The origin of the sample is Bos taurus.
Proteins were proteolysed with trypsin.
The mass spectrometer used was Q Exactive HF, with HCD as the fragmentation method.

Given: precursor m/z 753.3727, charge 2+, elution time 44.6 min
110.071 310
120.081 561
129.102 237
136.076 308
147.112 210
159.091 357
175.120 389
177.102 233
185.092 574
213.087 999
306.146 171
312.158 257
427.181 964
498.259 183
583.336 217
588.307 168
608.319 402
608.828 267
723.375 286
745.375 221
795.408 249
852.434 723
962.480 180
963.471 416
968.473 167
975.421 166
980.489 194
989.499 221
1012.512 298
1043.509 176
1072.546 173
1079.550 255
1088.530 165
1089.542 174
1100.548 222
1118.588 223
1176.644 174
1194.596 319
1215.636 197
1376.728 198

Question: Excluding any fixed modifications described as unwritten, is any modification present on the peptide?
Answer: No reportable modification.

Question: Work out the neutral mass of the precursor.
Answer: 1504.731 Da, where the mass equals 2 times (m/z − 1.00728).

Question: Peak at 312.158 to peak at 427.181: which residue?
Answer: Between the peaks lies a gap of 115.023, matching aspartate (D), for which the residue mass is 115.027.

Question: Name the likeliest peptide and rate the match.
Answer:
#1 PDVDVQGPDWHLK - 99%

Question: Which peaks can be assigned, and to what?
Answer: H immonium (110.071), y1-H2O (129.102), y1 (147.112), W immonium (159.091), a2 (185.092), b2 (213.087), b3 (312.158), b4 (427.181), y4 (583.336), y6 (795.408), y7 (852.434), y8-H2O (962.480), y8-NH3 (963.471), y8 (980.489), y9 (1079.550), y10 (1194.596)

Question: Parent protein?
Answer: AHNAK nucleoprotein (AHNAK, A0A3Q1NE82), residues 738 to 750.

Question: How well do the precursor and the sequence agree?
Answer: The deviation from the calculated m/z of 753.3728 is -0.1 ppm.

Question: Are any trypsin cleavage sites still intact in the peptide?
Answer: None.